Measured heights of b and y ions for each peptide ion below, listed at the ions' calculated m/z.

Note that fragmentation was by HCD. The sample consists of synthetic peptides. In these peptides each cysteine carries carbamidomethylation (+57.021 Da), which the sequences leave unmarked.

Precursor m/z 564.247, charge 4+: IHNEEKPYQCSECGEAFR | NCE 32
579.2885 999 [y5]
393.2245 750 [y3]
739.3192 486 [y6]
251.1503 418 [b2]
522.2671 280 [y4]
322.1874 220 [y2]
175.1190 203 [y1]
623.2784 152 [b5]
370.1632 140 [y6 2+]
650.2930 134 [b10 2+]
570.2776 129 [b9 2+]
506.2484 123 [b8 2+]
758.3303 121 [b12 2+]
693.8090 102 [b11 2+]
494.2358 84 [b4]
365.1932 70 [b3]
380.5208 65 [b9 3+]
868.3618 58 [y7]
751.3734 53 [b6]
376.1903 49 [b6 2+]
433.8644 23 [b10 3+]
1139.5480 21 [b9]
197.1159 19 [y3 2+]
866.8563 15 [b14 2+]
1011.4894 12 [b8]
838.3456 12 [b13 2+]
290.1479 12 [y5 2+]
955.3938 10 [y8]
312.1428 8 [b5 2+]
424.7167 7 [b7 2+]
505.8893 7 [b12 3+]
931.3776 4 [b15 2+]
261.6372 4 [y4 2+]
714.2986 4 [y17 3+]
247.6215 4 [b4 2+]
1115.4244 4 [y9]
1299.5786 3 [b10]

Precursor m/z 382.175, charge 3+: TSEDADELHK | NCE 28
189.0870 999 [b2]
827.3893 813 [y7]
147.1128 640 [y1]
641.3253 559 [y5]
712.3624 397 [y6]
284.1717 364 [y2]
526.2984 336 [y4]
522.2357 314 [y9 2+]
397.2558 311 [y3]
414.1983 279 [y7 2+]
478.7196 85 [y8 2+]
356.6848 59 [y6 2+]

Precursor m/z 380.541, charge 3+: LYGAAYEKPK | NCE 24
432.2347 999 [y8 2+]
513.7664 771 [y9 2+]
664.3665 711 [y5]
735.4036 618 [y6]
368.2054 531 [y6 2+]
501.3031 507 [y4]
244.1656 377 [y2]
863.4622 275 [y8]
403.7240 251 [y7 2+]
372.2605 236 [y3]
332.6869 171 [y5 2+]
806.4407 159 [y7]
277.1547 130 [b2]
147.1128 47 [y1]
334.1761 34 [b3]
405.2133 25 [b4]
476.2504 24 [b5]
639.3137 2 [b6]
768.3563 2 [b7]
251.1552 2 [y4 2+]

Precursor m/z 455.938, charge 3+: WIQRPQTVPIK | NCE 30
590.3641 999 [y10 2+]
533.8220 957 [y9 2+]
357.2496 547 [y3]
147.1128 386 [y1]
469.7927 79 [y8 2+]
782.4771 64 [y7]
300.1707 52 [b2]
260.1969 48 [y2]
455.7483 33 [b7 2+]
1009.5578 31 [b8]
505.2825 22 [b8 2+]
938.5782 20 [y8]
456.3181 13 [y4]
557.3657 12 [y5]
910.4894 10 [b7]
610.3510 8 [b10 2+]
681.3831 7 [b5]
292.6688 6 [b4 2+]

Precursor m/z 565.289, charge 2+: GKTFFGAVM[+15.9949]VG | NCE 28
808.4352 999 [b8]
175.1077 981 [y2]
955.4706 919 [b9]
322.1431 605 [y3]
709.3668 492 [b7]
186.1237 412 [b2]
478.2390 370 [b9 2+]
581.3082 248 [b5]
404.7213 179 [b8 2+]
421.2115 138 [y4]
434.2398 130 [b4]
355.1870 102 [b7 2+]
287.1714 90 [b3]
536.7784 82 [y10 2+]
549.2701 78 [y6]
696.3385 74 [y7]
638.3297 52 [b6]
527.7731 50 [b10 2+]
492.2487 40 [y5]

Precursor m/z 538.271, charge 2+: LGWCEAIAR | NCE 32
719.3505 999 [y6]
962.4512 543 [y8]
559.3198 443 [y5]
430.2773 237 [y4]
905.4298 175 [y7]
453.2185 105 [y7 2+]
246.1561 104 [y2]
359.2401 94 [y3]
175.1190 92 [y1]
357.1921 71 [b3]
360.1789 66 [y6 2+]
171.1128 62 [b2]
517.2228 20 [b4]
717.3025 16 [b6]
481.7293 11 [y8 2+]
646.2654 5 [b5]

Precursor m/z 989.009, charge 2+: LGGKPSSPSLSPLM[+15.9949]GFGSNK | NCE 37
609.2991 999 [y6]
966.4713 733 [y9]
405.2092 709 [y4]
356.2292 460 [b4]
171.1128 441 [b2]
261.1557 428 [y2]
552.2776 396 [y5]
627.3461 379 [b7]
756.3345 366 [y7]
147.1128 340 [y1]
228.1343 331 [b3]
348.1878 285 [y3]
1350.6722 271 [y13]
1053.5034 243 [y10]
453.2820 200 [b5]
1011.5469 179 [b11]
540.3140 160 [b6]
1621.7891 158 [y16]